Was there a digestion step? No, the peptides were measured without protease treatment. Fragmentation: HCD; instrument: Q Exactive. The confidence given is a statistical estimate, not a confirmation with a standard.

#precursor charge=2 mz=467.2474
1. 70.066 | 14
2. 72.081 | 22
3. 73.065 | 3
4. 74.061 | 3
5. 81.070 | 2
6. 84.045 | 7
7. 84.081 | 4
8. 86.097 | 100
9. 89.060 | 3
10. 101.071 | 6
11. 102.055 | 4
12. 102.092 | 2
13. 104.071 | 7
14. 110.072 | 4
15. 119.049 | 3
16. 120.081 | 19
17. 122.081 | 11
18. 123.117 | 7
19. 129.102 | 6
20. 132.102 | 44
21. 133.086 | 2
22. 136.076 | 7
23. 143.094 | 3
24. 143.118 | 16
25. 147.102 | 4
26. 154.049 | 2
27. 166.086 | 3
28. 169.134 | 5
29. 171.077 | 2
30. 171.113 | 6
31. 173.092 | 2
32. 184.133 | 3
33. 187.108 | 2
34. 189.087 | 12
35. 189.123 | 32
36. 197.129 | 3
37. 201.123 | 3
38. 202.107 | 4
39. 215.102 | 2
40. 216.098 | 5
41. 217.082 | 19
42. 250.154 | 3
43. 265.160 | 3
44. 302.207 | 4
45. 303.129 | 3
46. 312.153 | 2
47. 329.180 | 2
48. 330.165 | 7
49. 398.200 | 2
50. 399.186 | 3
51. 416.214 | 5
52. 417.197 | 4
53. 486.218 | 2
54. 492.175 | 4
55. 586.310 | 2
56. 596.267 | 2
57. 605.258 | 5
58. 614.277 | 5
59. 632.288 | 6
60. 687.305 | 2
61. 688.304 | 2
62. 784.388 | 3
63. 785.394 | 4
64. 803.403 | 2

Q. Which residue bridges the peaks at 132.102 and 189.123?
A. Peak-to-peak difference 57.021; matches glycine (G), residue mass 57.021.

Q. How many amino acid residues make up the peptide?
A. Residue count: 9.

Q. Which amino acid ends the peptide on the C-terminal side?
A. L/I = leucine or isoleucine.

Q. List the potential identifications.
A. SELSSQLGL
ID confidence: almost certain
Competing matches: none close

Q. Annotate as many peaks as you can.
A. 84.05 Imm-E-H2O; 86.10 Imm-L/I; 101.07 Imm-Q; 102.06 Imm-E; 132.10 y1; 171.11 y2-H2O; 189.09 a2; 189.12 y2; 201.12 LS internal; 216.10 SQ internal; 217.08 b2; 302.21 y3; 303.13 SSQ internal; 312.15 b3-H2O; 329.18 SQL internal; 330.17 b3; 399.19 b4-H2O; 416.21 LSSQ internal; 417.20 b4; 486.22 b5-H2O; 614.28 b6-H2O; 632.29 b6; 784.39 b8-H2O

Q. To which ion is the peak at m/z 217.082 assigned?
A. The signal at m/z 217.082 is annotated b2: the first 2 residues (SE), charge 1+.

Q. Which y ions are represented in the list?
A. y1, y2 and y3.

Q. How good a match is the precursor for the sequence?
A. The calculated value is m/z 467.2480, and the resulting error is -1.3 ppm.

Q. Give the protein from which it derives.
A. TOX high mobility group box family member 4 (TOX4, O94842), residues 147 to 155.